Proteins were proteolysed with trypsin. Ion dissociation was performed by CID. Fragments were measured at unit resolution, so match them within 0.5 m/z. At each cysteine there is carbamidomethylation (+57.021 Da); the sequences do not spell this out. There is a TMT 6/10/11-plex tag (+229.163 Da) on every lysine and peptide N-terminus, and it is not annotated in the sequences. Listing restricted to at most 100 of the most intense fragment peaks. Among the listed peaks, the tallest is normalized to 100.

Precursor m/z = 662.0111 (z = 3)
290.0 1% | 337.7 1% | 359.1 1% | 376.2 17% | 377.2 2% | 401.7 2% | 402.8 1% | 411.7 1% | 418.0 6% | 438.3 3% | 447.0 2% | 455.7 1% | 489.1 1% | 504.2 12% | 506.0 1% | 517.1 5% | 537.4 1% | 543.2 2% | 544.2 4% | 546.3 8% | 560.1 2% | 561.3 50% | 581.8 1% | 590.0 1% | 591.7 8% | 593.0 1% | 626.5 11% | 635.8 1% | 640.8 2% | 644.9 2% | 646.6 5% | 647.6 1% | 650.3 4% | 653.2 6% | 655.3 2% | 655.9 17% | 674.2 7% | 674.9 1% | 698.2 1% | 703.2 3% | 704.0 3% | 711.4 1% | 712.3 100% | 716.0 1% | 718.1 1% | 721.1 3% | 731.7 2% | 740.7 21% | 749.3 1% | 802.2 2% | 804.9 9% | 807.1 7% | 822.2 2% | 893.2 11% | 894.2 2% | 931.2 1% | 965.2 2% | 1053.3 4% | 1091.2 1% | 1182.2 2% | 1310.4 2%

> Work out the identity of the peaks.
376.2: y1
377.2: y1 13C
447.0: b6^2+
504.2: y2
544.2: y3-NH3
546.3: y7^2+
561.3: y3
591.7: b8^2+
646.6: b9-H2O^2+
674.2: y4
712.3: b10^2+
721.1: b4
740.7: b11^2+
804.9: b12^2+
822.2: b5
893.2: b6
894.2: b6 13C
1053.3: b7
1310.4: b9

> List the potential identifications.
AEYQTACEQLGQK - 99%